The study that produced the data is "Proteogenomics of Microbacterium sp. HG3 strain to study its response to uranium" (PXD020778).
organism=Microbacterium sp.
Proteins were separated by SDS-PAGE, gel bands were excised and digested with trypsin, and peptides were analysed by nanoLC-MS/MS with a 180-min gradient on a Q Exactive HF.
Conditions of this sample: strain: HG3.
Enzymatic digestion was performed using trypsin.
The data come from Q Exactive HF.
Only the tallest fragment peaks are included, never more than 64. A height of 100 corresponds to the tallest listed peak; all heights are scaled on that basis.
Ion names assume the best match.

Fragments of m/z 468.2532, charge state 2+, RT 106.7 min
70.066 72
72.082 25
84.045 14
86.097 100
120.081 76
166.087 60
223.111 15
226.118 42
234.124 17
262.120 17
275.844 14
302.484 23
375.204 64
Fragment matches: y1 166.087; y2 223.111; b2 262.120; b3 375.204; a2 234.124; int. PQ 226.118; immonium P 70.066; immonium Q-NH3 84.045; immonium L/I 86.097; immonium F 120.081
Proposed peptide: NFLIPQGF
Assignment confidence: probable
Formula: C46H66N10O11 | Calculated monoisotopic mass: 934.4913 Da | Mass error: +0.6 ppm | Share of listed intensity explained: 88% | Cleavages seen: 4 of 7 | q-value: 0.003 | Protein match: 50S ribosomal protein L9 (rplI, A0ACD4B6M7) | Location: 29-36 | Observed mass: 934.492 Da | Peptide ends: one end was not made by the enzyme | Stretches of unproven order: N1-F2, I4-Q6